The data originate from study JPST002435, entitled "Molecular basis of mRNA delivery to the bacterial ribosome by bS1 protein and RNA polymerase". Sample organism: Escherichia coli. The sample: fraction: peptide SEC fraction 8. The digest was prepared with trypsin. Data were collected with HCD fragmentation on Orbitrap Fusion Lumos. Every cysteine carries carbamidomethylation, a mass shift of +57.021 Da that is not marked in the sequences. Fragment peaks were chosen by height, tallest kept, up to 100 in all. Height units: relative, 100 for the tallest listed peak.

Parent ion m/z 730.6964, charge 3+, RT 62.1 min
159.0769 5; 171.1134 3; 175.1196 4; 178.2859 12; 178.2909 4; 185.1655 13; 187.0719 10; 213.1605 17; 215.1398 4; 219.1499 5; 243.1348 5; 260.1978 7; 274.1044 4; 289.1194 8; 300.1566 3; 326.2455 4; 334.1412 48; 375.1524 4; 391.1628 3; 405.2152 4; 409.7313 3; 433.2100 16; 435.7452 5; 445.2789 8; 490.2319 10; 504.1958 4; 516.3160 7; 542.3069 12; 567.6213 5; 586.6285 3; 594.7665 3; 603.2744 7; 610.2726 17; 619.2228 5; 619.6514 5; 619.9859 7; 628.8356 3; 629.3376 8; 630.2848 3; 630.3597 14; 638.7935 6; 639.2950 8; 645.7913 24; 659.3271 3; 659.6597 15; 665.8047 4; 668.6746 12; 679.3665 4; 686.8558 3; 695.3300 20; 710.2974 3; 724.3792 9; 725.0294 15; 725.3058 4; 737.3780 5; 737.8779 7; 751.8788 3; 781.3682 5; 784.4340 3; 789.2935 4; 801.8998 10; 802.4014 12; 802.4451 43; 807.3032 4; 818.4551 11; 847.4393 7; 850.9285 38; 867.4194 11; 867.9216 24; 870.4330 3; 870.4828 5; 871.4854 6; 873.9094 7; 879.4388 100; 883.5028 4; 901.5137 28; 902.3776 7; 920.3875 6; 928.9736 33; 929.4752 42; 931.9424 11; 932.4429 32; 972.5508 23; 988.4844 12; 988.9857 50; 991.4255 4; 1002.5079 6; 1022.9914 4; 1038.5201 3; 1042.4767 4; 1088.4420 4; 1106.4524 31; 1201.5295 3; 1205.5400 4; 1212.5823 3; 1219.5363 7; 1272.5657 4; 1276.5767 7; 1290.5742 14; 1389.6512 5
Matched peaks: y1 +R 175.1196, y6 542.3069, y7 +H 679.3665, y10 +SM[+15.9949]E 1042.4767, y11 +Y 1205.5400, y11(2+) 603.2744, y12 +A 1276.5767, y12(2+) 638.7935, y13 +I 1389.6512, y13(2+) 695.3300, y14(2+) +L 751.8788, y15(2+) +T 802.4014, y16(2+) +P 850.9285, y17(2+) +G 879.4388, y18(2+) +V 928.9736, y18(3+) 619.6514, y19(2+) +F 1002.5079, y19(3+) 668.6746, b2 +DA 187.0719, b3 +F 334.1412, b4 +V 433.2100, b5 +G 490.2319, y11-17(2+) 594.7665, y12-64 1212.5823, y12-17(2+) 630.2848, y17-64(2+) 847.4393, y17-18(2+) 870.4330, a2 159.0769, a4 405.2152, y18(3+) 13C 619.9859, y12(2+) 13C 639.2950, y18(2+) 13C 929.4752
Leading candidate: DAFVGPTLIAYSM[+15.9949]EHPGAAAR
Conf.: confident
Mass error: +4.5 ppm
Share of listed intensity explained: 41%
Protein match: Large ribosomal subunit protein uL10 (rplJ, P0A7J5)
Taxon: Escherichia coli
Residues whose order the peaks leave open: D1-A2, S12-E14, P16-A20